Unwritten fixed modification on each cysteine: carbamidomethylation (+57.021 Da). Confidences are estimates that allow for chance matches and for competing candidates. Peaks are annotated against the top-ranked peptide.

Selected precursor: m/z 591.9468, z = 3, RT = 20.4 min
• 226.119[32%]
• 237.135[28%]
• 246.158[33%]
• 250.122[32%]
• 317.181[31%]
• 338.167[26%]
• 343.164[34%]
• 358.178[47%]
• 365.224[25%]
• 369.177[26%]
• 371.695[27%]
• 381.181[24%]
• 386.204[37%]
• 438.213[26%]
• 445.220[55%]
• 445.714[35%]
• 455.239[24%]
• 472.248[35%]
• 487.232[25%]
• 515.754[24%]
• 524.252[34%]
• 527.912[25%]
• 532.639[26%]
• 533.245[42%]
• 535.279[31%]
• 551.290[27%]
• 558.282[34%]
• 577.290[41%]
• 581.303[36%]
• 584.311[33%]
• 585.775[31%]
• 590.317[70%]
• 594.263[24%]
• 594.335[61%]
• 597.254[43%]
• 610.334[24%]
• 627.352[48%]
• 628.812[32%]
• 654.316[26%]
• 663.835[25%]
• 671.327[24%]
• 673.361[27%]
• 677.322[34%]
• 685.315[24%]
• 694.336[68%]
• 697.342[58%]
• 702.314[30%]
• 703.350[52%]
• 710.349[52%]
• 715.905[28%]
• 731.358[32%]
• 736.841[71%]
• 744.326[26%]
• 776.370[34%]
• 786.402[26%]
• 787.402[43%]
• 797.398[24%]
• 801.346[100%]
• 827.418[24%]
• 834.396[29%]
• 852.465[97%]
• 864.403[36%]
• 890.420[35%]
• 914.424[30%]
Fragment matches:
381.181	y3
597.254	y5
744.326	y6
801.346	y7
914.424	y8
358.178	b4
731.358	b7
515.754	b10²⁺
697.342	b13²⁺
317.181	y3-CH4SO
Call: GTQAHVHELGFSEM[Oxidation]SK
Estimated confidence: 0.80
Other contenders: n/a
Neutral mass: 1772.819 Da

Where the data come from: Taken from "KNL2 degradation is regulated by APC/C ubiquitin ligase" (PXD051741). The sample originates from Arabidopsis thaliana. Conditions of this sample: extract: IgG bead affinity purification, in-gel tryptic digest. Digested with trypsin. The mass spectrometer was maXis.